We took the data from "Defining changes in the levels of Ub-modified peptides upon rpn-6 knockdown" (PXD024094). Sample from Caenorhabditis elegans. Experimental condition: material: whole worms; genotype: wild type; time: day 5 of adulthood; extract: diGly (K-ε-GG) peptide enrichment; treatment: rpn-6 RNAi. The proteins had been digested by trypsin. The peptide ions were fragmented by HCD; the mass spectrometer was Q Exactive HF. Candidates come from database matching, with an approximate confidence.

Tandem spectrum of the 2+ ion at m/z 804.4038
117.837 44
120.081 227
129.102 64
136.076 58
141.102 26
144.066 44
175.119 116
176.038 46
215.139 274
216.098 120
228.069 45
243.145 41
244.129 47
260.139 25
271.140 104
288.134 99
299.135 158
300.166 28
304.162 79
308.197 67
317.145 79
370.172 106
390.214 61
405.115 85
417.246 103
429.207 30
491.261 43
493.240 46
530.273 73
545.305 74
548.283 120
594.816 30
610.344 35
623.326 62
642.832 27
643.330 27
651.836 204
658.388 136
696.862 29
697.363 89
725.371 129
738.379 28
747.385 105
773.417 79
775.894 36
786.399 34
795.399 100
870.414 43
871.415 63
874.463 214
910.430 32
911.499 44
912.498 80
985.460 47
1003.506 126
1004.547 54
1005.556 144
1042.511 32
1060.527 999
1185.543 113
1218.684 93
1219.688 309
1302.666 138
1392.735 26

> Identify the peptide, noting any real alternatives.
{"GTFK[+114.0429]GETDLQLER": 0.99}

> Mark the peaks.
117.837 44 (?)
120.081 227 (immonium F)
129.102 64 (?)
136.076 58 (?)
141.102 26 (?)
144.066 44 (?)
175.119 116 (y_1)
176.038 46 (?)
215.139 274 (?)
216.098 120 (?)
228.069 45 (?)
243.145 41 (?)
244.129 47 (?)
260.139 25 (?)
271.140 104 (?)
288.134 99 (b_3-18)
299.135 158 (?)
300.166 28 (int(K[+114.0429]G))
304.162 79 (y_2)
308.197 67 (?)
317.145 79 (?)
370.172 106 (?)
390.214 61 (int(FK[+114.0429]))
405.115 85 (?)
417.246 103 (y_3)
429.207 30 (int(K[+114.0429]GE))
491.261 43 (int(TFK[+114.0429]))
493.240 46 (?)
530.273 73 (b_4-18)
545.305 74 (y_4)
548.283 120 (b_4)
594.816 30 (?)
610.344 35 (?)
623.326 62 (?)
642.832 27 (y_10-18(2+))
643.330 27 (y_10-18(2+) isotope)
651.836 204 (y_10(2+))
658.388 136 (y_5)
696.862 29 (?)
697.363 89 (?)
725.371 129 (y_11(2+))
738.379 28 (?)
747.385 105 (?)
773.417 79 (y_6)
775.894 36 (y_12(2+))
786.399 34 (?)
795.399 100 (parent-18(2+))
870.414 43 (?)
871.415 63 (?)
874.463 214 (y_7)
910.430 32 (?)
911.499 44 (?)
912.498 80 (?)
985.460 47 (?)
1003.506 126 (y_8)
1004.547 54 (?)
1005.556 144 (?)
1042.511 32 (y_9-18)
1060.527 999 (y_9)
1185.543 113 (?)
1218.684 93 (?)
1219.688 309 (?)
1302.666 138 (y_10)
1392.735 26 (?)

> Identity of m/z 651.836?
Ion: y_10(2+). m/z: 651.836. Corresponds to the last 10 residues (KGETDLQLER), charge 2+.

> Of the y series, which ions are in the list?
y1, y2, y3, y4, y5, y6, y7, y8, y9, y10, y11 and y12.

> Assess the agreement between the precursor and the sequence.
Theoretical m/z = 804.4048, thus error = -1.3 ppm.

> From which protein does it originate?
Tubulin beta-2 chain (tbb-2, P52275), residues 34 to 46.